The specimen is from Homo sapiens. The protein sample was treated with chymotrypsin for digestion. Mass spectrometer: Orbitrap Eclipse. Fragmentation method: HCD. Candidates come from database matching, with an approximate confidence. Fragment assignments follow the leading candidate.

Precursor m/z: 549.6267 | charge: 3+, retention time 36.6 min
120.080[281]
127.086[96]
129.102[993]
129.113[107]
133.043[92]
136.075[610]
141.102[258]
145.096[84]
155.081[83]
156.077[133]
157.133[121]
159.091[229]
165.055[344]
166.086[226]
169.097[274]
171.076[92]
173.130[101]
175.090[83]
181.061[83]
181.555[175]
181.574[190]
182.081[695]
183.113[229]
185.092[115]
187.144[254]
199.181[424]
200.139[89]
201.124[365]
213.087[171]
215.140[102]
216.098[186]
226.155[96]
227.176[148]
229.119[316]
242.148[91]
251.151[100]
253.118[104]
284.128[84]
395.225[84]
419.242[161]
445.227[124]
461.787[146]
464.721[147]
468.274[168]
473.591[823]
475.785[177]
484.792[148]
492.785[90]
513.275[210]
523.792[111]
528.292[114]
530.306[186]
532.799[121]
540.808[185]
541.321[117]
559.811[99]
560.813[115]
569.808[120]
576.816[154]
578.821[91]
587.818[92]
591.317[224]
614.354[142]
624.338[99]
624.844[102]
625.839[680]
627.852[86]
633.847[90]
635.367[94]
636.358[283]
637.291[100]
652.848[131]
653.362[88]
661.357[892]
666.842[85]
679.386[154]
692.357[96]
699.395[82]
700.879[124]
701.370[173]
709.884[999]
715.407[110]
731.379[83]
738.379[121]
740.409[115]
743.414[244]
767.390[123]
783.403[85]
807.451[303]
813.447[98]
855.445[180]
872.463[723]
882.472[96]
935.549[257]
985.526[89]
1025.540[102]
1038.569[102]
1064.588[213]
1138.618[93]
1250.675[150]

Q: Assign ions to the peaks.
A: y11 2+ = 709.884, y10 2+ = 661.357, y11 3+ = 473.591, y9 2+ = 625.839, a2 = 201.124, b2 = 229.119, y6 = 807.451, imm F = 120.080, y7 = 935.549, imm W = 159.091, y1 = 166.086, y8 = 1064.588, y11-NH3 2+ = 701.370, y7 2+ = 468.274, y5 = 679.386, y9 = 1250.675, y10-NH3 2+ = 652.848, y11-H2O 2+ = 700.879, y12 2+ = 767.390, y8 2+ = 532.799, internal-KQQR = 541.321, y8-H2O 2+ = 523.792, imm R = 129.113, y3 = 395.225

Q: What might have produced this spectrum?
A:
1) LDPAWEKQQRKTF | confident, 99%